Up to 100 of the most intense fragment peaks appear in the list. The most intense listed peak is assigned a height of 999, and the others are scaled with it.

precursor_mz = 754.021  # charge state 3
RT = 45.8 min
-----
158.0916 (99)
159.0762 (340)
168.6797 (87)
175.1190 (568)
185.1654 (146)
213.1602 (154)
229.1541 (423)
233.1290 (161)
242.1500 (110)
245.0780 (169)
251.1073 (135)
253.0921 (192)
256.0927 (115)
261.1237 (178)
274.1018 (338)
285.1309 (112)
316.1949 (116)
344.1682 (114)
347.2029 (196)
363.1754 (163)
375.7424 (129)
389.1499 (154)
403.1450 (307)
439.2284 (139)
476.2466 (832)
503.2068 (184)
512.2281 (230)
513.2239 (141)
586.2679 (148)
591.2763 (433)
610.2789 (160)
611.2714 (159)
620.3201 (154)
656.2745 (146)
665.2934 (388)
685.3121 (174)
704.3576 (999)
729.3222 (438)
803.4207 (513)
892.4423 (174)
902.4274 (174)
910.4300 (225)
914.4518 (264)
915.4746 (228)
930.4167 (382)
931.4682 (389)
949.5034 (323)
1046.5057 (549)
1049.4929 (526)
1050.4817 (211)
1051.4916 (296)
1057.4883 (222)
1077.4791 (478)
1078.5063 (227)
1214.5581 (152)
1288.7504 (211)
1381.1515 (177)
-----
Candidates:
1) SADEIEREFHDQVIDETAR	99%
Molecular formula: C94H146N28O37
Backbone bonds with an ion: 13 of 18
Species: Madurella mycetomatis
Neutral mass: 2259.041 Da
Cleavage: one end was not made by the enzyme
Stretches of unproven order: S1-A2, I5-E8, T17-A18
Assigned peaks: y1-NH3 at 158.0916, b2 at 159.0762, y1 at 175.1190, internal VI-CO at 185.1654, internal VI at 213.1602, internal DE at 245.0780, internal HD at 253.0921, b3-H2O at 256.0927, b3 at 274.1018, y6-NH3 2+ at 344.1682, y3 at 347.2029, b4 at 403.1450, y4 at 476.2466, y5 at 591.2763, b11-H2O 2+ at 656.2745, b11 2+ at 665.2934, y6 at 704.3576, b12 2+ at 729.3222, y7 at 803.4207, y8-NH3 at 914.4518, b8 at 930.4167, y8 at 931.4682, y9 at 1046.5057, a9 at 1049.4929, y17 2+ at 1051.4916, b9 at 1077.4791, y18-NH3 2+ at 1078.5063, b10 at 1214.5581

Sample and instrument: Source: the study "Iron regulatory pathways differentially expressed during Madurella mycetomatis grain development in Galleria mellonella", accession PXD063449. Species of origin: Madurella mycetomatis. The sample: strain: MM55; material: mycelia; treatment: iron limitation; time: 7 days; medium: iron-deplete yeast nitrogen base with glucose and glutamine, pH 6.5; extract: SDS lysate, FASP tryptic digest. The enzyme used for digestion was trypsin. Peptides were fragmented with HCD and the spectra were recorded on Q Exactive.